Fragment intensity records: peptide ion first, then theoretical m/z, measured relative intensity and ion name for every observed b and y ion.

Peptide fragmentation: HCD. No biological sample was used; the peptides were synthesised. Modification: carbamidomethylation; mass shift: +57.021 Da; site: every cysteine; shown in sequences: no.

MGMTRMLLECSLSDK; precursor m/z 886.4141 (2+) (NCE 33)
147.113,751 <y1+>
189.069,74 <b2+>
262.140,642 <y2+>
349.172,999 <y3+>
411.195,70 <b7++>
462.256,287 <y4+>
467.737,104 <b8++>
532.258,112 <b9++>
549.288,225 <y5+>
577.258,234 <b5+>
708.299,93 <b6+>
709.319,356 <y6+>
821.383,461 <b7+>
838.361,230 <y7+>
934.467,511 <b8+>
951.445,128 <y8+>
1063.510,773 <b9+>
1064.529,444 <y9+>
1195.570,143 <y10+>
1223.540,118 <b10+>
1310.572,373 <b11+>
1423.656,265 <b12+>
1510.688,233 <b13+>
1625.715,428 <b14+>

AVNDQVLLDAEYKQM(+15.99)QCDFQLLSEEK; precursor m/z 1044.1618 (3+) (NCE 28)
147.113,66 <y1+>
171.113,325 <b2+>
276.155,102 <y2+>
285.156,115 <b3+>
400.183,218 <b4+>
405.198,79 <y3+>
492.230,573 <y4+>
528.241,321 <b5+>
605.314,328 <y5+>
627.310,374 <b6+>
718.398,171 <y6+>
740.394,155 <b7+>
846.457,82 <y7+>
900.419,151 <y14++>
981.950,249 <y15++>
993.525,153 <y8+>
1046.472,90 <y16++>
1081.990,292 <y17++>
1139.504,551 <y18++>
1196.046,676 <y19++>
1252.588,999 <y20++>
1268.583,144 <y10+>
1302.122,340 <y21++>
1366.151,79 <y22++>
1396.641,118 <y11+>
1423.665,106 <y23++>
1543.677,68 <y12+>
1671.735,83 <y13+>

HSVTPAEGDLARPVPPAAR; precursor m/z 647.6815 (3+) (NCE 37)
175.119,329 <y1+>
225.098,682 <b2+>
246.156,23 <y2+>
256.153,19 <y5++>
324.167,94 <b3+>
354.214,26 <y7++>
390.188,26 <b8++>
414.246,22 <y4+>
425.214,54 <b4+>
432.264,31 <y8++>
511.299,190 <y5+>
524.325,653 <y10++>
610.349,283 <y12++>
674.870,69 <y13++>
707.420,334 <y7+>
710.389,83 <y14++>
715.873,36 <b14++>
758.915,999 <y15++>
809.439,444 <y16++>
858.973,679 <y17++>
902.489,969 <y18++>

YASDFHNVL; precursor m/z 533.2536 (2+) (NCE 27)
132.102,136 <y1+>
231.170,34 <y2+>
235.108,722 <b2+>
322.140,57 <b3+>
345.213,13 <y3+>
418.172,141 <b7++>
437.167,24 <b4+>
467.706,17 <b8++>
482.272,144 <y4+>
629.341,149 <y5+>
721.294,27 <b6+>
744.367,89 <y6+>
831.400,999 <y7+>
835.337,128 <b7+>
902.437,453 <y8+>
934.405,107 <b8+>

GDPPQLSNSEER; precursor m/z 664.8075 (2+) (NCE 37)
173.056,21 <b2+>
175.119,158 <y1+>
270.108,50 <b3+>
304.162,208 <y2+>
361.159,6 <y6++>
367.161,18 <b4+>
433.204,33 <y3+>
481.731,13 <y8++>
495.220,20 <b5+>
520.236,85 <y4+>
530.257,501 <y9++>
578.783,999 <y10++>
608.304,31 <b6+>
634.279,106 <y5+>
695.336,6 <b7+>
721.311,480 <y6+>
834.395,525 <y7+>
962.454,294 <y8+>
1025.453,10 <b10+>
1059.506,619 <y9+>
1156.559,30 <y10+>

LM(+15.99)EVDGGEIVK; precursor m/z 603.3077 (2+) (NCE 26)
147.113,112 <y1+>
246.181,86 <y2+>
261.127,402 <b2+>
359.265,33 <y3+>
390.169,360 <b3+>
489.238,151 <b4+>
545.329,33 <y5+>
546.766,225 <y10++>
602.351,165 <y6+>
717.378,802 <y7+>
816.446,421 <y8+>
847.350,11 <b8+>
945.489,999 <y9+>
960.434,15 <b9+>
1059.503,14 <b10+>
1092.524,52 <y10+>

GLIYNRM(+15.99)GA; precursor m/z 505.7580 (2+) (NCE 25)
147.076,21 <y2+>
171.113,140 <b2+>
284.197,214 <b3+>
294.112,19 <y3+>
359.206,3 <b6++>
364.163,70 <y6++>
420.705,406 <y7++>
432.723,9 <b7++>
447.260,19 <b4+>
450.213,56 <y4+>
461.234,11 <b8++>
477.247,13 <y8++>
561.303,4 <b5+>
564.256,332 <y5+>
717.404,20 <b6+>
727.319,999 <y6+>
840.403,291 <y7+>
864.440,15 <b7+>
921.461,2 <b8+>